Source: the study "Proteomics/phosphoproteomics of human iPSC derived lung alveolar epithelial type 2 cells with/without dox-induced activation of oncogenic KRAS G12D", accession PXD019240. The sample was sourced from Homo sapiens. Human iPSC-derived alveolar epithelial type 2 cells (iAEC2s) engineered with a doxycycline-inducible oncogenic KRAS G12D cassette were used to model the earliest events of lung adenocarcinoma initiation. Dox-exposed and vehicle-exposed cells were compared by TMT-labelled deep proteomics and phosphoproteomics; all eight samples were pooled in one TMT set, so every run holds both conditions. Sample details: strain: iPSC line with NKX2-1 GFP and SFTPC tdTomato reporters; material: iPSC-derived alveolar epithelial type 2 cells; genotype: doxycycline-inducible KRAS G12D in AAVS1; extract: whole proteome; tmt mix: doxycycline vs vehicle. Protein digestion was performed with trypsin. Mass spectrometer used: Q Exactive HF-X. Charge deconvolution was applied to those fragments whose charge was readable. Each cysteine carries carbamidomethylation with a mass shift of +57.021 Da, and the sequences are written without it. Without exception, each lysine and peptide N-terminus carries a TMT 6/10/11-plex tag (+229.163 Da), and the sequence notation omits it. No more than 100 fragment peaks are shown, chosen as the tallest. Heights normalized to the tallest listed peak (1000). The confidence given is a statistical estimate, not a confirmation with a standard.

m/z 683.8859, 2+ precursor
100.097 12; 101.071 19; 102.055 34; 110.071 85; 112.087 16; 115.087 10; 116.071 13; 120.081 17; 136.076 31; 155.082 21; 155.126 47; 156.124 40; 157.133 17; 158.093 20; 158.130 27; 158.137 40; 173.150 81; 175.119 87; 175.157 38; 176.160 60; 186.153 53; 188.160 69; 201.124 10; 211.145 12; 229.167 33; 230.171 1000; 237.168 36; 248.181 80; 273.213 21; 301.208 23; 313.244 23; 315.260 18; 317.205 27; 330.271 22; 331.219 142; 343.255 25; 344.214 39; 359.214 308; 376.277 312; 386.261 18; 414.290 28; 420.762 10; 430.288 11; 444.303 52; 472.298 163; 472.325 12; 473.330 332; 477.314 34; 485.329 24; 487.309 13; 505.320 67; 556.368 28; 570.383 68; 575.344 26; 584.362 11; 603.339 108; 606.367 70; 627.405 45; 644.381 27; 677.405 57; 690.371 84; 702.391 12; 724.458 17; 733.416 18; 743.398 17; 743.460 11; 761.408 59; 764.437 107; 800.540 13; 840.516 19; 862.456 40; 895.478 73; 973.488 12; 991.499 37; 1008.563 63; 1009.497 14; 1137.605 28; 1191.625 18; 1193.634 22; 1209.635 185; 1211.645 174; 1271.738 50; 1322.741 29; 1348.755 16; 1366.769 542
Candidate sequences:
1. ELMSATEK (confidence 99%)
Molecular formula: C53[13C]8H105N11[15N]2O19S
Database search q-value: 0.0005
From protein: Centrosomal protein of 131 kDa (CEP131, Q9UPN4)
Precursor neutral mass: 1365.757 Da
Order not shown by the fragments: none
Peaks accounted for:
376.28,y1
505.32,y2
606.37,y3
677.41,y4
764.44,y5
895.48,y6
1008.56,y7
359.21,b1
472.30,b2
603.34,b3
690.37,b4
761.41,b5
862.46,b6
991.50,b7
487.31,y2-H2O
743.40,b5-H2O
973.49,b7-H2O
331.22,a1
444.30,a2
575.34,a3
733.42,a5
1366.77,parent
102.06,imm. E
230.17,tag ion